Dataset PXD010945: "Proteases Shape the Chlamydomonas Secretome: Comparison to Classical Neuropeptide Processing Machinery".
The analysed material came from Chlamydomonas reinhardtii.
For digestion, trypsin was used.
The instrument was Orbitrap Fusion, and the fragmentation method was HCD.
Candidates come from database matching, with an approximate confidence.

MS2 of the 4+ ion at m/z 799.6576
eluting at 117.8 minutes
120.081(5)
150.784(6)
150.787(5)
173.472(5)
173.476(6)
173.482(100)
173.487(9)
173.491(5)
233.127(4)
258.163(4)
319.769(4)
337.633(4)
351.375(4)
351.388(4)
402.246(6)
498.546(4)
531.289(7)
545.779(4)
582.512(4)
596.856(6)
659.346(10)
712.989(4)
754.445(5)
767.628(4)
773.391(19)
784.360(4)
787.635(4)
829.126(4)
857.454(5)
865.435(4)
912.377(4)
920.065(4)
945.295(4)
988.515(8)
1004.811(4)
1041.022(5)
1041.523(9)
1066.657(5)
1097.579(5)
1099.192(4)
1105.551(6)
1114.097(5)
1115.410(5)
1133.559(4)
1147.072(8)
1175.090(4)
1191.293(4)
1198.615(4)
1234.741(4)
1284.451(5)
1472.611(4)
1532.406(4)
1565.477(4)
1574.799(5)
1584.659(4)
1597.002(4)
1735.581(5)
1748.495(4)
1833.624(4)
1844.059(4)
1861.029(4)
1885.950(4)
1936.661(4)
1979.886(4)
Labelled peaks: 402.246 [y(4)] | 531.289 [y(5)] | 659.346 [y(7)] | 773.391 [y(8)] | 988.515 [y(19)++] | 857.454 [b(8)] | 1133.559 [b(10)] | 1041.022 [b(19)++] | 865.435 [b(24)+++] | 1097.579 [y(11)-H2O] | 1147.072 [b(21)-NH3++] | 120.081 [immonium F] | 1041.523 [b(19)++ 13C]
Peptide matches: {"SKGWGIVEFESPEEALHAIQTLNGAELGGR": "90%"}
Molecular formula: C141H219N39O46; Monoisotopic mass: 3194.5996 Da; Precursor mass error: +0.5 ppm; Explained intensity: 23%; From protein: Gbp1p (GBP1, Q39568); Organism: Chlamydomonas reinhardtii; Order not shown by the fragments: S1-E8, F9-E10, P12-I19, Q20-L22, L27-R30